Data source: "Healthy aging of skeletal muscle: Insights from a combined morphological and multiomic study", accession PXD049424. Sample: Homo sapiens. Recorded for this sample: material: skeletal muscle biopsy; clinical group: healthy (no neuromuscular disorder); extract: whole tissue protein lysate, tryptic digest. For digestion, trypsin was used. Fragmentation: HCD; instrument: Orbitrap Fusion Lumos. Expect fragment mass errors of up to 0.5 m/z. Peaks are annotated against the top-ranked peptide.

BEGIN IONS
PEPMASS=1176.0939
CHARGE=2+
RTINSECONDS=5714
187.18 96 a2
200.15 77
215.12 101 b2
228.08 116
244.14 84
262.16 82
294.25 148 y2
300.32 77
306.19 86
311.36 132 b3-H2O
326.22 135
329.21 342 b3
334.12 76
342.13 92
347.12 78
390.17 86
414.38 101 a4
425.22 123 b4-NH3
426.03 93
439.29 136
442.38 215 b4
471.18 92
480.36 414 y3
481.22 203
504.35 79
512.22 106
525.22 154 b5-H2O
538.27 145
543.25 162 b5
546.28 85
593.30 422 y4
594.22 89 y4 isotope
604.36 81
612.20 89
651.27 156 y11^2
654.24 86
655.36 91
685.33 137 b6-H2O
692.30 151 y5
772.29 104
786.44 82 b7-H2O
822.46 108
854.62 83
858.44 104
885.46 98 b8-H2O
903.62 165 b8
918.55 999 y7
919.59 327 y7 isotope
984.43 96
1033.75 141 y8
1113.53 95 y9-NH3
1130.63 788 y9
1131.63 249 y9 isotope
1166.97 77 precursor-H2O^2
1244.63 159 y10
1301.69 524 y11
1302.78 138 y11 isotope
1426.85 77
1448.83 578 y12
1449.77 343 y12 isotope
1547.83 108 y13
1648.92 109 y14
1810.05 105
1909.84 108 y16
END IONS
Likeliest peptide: TLNLTC(+57.02)TVFGNPDPEVIWFK
Est. probability: 0.99
Modifications: carbamidomethylation on C6
Formula: C109H163N25O31S
Backbone bonds with an ion: 16 of 19
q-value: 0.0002
Protein match: Myomesin-2 (MYOM2, P54296)
Protein positions: 1361-1380
Observed mass: 2350.173 Da